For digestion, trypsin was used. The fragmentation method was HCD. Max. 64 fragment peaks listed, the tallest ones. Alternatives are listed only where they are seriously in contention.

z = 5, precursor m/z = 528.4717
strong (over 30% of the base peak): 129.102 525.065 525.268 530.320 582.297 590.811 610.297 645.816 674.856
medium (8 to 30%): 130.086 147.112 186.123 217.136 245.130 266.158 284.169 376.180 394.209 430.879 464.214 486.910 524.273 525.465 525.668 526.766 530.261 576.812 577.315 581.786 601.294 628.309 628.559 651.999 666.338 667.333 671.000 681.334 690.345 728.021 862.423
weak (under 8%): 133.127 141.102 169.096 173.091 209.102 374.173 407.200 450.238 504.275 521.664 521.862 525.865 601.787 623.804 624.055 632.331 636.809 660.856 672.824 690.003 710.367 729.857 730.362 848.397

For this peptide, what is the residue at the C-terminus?
K = lysine.

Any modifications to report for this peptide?
No, nothing to report.

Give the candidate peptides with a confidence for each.
#1 KKAEGGGGGGRPGAPAAGDGKTEQKGGDK (confidence 0.99)

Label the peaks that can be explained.
129.102: b2 2+
130.086: y1-NH3
141.102: internal AP-CO
147.112: y1
169.096: internal AP
186.123: internal GK
376.180: y4
394.209: b14 3+
407.200: y12 3+
430.879: y13 3+
450.238: b16 3+
486.910: y15 3+
504.275: y5
524.273: y10 2+
525.065: parent-NH3 5+
525.268: parent-NH3 5+ 13C
525.465: parent-NH3 5+ 13C2
525.668: parent-NH3 5+ 13C3
581.786: y11 2+
582.297: b14-NH3 2+
590.811: b14 2+
601.294: y12-H2O 2+
601.787: y12-NH3 2+
610.297: y12 2+
632.331: y6
636.809: y13-H2O 2+
645.816: y13 2+
651.999: y21 3+
666.338: b16-NH3 2+
671.000: y22 3+
672.824: y14-NH3 2+
674.856: b16 2+
681.334: y14 2+
690.003: y23 3+
710.367: b17 2+
728.021: y25 3+
729.857: y15 2+
730.362: y15 2+ 13C
862.423: y8

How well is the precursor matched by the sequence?
The error is +0.1 ppm relative to the theoretical m/z of 528.4717.

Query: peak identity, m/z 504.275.
You are looking at y5 at m/z 504.275, which corresponds to the last 5 residues (KGGDK), charge 1+.

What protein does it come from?
Heterogeneous nuclear ribonucleoprotein U (HNRNPU, Q00839), residues 214 to 242.